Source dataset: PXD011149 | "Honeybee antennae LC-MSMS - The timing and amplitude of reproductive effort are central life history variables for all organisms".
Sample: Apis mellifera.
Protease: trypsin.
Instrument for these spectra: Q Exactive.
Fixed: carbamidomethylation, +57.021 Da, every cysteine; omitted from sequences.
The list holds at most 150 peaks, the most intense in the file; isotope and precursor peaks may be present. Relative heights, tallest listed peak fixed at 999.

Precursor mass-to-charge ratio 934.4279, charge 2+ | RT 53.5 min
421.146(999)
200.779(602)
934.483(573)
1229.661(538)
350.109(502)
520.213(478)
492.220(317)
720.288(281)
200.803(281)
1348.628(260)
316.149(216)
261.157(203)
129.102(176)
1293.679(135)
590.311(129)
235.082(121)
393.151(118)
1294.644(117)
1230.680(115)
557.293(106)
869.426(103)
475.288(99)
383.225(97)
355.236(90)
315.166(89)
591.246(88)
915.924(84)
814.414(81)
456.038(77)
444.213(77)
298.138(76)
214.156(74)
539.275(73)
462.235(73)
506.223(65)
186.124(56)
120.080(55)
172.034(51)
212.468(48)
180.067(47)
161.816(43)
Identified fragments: y2 +NK (261.157); y4 +TL (475.288); y5 +D (590.311); y12 (1348.628); b2 +HN[Ammonia-loss] (235.082); b3 +D (350.109); b4 +A (421.146); b5 +V (520.213); b6 +A (591.246); b7 +E (720.288); y1-H2O (129.102); y7-NH3 (814.414); a4 (393.151); a5 (492.220)
Possible peptides:
1) HN[Ammonia-loss]DAVAEMGEQIDTLNK (prob. 75%)